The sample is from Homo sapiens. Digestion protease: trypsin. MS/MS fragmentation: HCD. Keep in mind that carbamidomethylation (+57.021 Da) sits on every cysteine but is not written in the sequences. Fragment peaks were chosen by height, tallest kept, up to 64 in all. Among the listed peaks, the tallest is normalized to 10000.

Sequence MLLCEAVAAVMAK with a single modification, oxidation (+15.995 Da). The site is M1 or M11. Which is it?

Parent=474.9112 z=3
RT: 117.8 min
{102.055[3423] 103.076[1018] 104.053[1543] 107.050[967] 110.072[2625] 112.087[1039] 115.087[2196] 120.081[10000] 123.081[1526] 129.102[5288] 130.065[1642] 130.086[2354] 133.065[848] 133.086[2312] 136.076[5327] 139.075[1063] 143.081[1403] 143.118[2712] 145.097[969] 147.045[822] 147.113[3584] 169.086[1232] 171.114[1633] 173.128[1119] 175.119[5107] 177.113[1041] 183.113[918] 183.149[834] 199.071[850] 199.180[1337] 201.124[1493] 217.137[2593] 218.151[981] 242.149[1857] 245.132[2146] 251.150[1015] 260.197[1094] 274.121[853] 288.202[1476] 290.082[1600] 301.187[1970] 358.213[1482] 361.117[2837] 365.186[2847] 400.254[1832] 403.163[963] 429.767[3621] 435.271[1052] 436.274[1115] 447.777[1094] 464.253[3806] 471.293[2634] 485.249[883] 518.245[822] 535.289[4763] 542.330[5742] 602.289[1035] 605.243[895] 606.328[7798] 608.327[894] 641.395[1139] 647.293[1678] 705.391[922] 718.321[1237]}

The site of modification is M11; the peptide is MLLCEAVAAVM(ox)AK. Placement on M11 fits y4 at 464.253, y5 at 535.289 and y6 at 606.328; placement on M1 does not.

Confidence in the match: 99%
Marked peaks: imm(E) (102.06); imm(M) (104.05); y1-H2O (129.10); y1-NH3 (130.09); y1 (147.11); y2-NH3 (201.12); a2 (217.14); y2 (218.15); int(AVA) (242.15); b2 (245.13); y3-CH4SO (301.19); b3 (358.21); int(CEA) (361.12); y3 (365.19); y4-CH4SO (400.25); int(LCE) (403.16); y4 (464.25); y5-CH4SO (471.29); b4 (518.25); y5 (535.29); y6-CH4SO (542.33); y6 (606.33); y7-CH4SO (641.40); b5 (647.29); y7 (705.39); b6 (718.32)